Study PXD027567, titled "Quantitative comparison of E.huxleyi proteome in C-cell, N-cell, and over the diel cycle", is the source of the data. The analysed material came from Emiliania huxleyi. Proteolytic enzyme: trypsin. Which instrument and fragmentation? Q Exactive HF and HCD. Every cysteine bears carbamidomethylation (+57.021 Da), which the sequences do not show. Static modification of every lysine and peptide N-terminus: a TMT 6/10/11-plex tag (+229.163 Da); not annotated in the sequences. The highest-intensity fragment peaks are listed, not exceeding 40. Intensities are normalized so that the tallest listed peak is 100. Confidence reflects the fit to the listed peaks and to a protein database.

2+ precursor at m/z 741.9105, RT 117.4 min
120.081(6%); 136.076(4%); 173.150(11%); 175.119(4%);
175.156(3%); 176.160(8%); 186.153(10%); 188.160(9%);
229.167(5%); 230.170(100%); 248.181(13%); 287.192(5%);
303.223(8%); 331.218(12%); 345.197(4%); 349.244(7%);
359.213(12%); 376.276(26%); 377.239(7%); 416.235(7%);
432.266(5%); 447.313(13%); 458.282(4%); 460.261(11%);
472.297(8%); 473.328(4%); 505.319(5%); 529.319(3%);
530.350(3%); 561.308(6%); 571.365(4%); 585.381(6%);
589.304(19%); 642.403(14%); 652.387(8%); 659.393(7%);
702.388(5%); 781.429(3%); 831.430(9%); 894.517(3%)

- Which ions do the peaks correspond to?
  230.170 -> intact tag, 376.276 -> y1, 589.304 -> b3, 331.218 -> b1, 460.261 -> b2, 831.430 -> b5, 652.387 -> y3, 303.223 -> a1, 561.308 -> a3, 120.081 -> imm. F, 702.388 -> b4, 432.266 -> a2, 505.319 -> y2, 781.429 -> y4, 894.517 -> y5

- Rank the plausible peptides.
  {"TEELEFEK": 0.99}